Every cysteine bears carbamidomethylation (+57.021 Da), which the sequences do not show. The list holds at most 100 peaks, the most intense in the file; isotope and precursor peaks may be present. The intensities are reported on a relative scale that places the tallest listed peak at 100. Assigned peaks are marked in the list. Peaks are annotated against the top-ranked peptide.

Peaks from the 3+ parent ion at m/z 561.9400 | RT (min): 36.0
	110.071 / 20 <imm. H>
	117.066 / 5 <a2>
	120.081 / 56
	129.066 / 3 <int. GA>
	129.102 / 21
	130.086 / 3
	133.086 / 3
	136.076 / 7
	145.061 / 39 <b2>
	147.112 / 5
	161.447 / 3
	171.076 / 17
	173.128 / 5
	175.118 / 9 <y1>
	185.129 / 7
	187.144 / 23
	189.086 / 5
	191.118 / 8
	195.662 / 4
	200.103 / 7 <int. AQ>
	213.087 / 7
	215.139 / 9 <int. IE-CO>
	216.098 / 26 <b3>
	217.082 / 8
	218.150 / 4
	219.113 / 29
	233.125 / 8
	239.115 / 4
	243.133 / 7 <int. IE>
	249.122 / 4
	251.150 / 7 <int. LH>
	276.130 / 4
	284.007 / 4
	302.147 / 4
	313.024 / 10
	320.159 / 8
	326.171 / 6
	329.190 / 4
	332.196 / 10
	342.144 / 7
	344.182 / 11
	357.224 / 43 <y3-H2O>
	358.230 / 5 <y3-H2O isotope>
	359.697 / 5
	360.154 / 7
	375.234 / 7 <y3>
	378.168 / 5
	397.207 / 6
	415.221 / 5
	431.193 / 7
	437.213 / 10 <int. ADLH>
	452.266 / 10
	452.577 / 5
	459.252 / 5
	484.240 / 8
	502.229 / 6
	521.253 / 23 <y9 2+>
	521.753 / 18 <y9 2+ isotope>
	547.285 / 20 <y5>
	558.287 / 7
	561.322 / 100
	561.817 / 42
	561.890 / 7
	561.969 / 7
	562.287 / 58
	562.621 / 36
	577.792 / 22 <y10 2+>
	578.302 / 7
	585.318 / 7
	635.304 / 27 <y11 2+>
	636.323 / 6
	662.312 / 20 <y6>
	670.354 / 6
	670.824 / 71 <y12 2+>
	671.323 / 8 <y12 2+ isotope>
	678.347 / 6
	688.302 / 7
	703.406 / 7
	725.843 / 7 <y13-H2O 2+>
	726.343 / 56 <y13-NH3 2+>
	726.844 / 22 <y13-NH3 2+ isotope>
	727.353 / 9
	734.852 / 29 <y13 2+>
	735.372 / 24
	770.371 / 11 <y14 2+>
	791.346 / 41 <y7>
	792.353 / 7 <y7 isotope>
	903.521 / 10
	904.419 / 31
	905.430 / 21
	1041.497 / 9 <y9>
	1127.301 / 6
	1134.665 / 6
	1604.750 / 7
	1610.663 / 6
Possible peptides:
1. SGAQADLHIEDGDSIR, high, 90%
Molecular formula: C68H110N22O28
Monoisotopic mass: 1682.7860 Da
Cleavages seen: 11 of 15
Neutral mass: 1682.798 Da
Stretches of unproven order: S1-G2, H8-I9, G12-D13, S14-I15

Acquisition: Source organism: Homo sapiens. Fragmentation was done with HCD.